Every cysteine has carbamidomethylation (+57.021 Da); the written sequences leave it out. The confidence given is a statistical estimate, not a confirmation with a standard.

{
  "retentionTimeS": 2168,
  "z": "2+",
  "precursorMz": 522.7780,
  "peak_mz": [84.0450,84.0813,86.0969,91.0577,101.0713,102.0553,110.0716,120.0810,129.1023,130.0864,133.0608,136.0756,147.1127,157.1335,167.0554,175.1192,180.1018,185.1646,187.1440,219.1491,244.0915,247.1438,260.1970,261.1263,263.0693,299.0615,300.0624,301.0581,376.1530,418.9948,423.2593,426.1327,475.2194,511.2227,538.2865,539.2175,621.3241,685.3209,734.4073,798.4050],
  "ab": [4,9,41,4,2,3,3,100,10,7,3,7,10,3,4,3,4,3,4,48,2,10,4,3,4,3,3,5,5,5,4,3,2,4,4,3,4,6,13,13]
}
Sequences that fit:
1) FVIM[Oxidation]DYLK, 99%
Backbone bonds with an ion: 6 of 7; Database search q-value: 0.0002; Precursor neutral mass: 1043.541 Da
Explained peaks:
84.0813: immonium K-NH3
86.0969: immonium L/I
120.0810: immonium F
129.1023: y1-H2O
130.0864: y1-NH3
136.0756: immonium Y
147.1127: y1
219.1491: a2
247.1438: b2
260.1970: y2
261.1263: int(IM[Oxidation])
263.0693: int(M[Oxidation]D)
376.1530: int(IM[Oxidation]D)
423.2593: y3
426.1327: int(M[Oxidation]DY)
475.2194: int(VIM[Oxidation]D)
538.2865: y4
539.2175: int(IM[Oxidation]DY)
621.3241: y5-CH4SO
685.3209: y5
734.4073: y6-CH4SO
798.4050: y6

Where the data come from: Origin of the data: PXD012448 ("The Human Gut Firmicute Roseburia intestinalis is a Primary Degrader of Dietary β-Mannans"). The sample material stems from Roseburia intestinalis L1-82. The proteins underwent trypsin digestion. Instrument and fragmentation method: Q Exactive, HCD.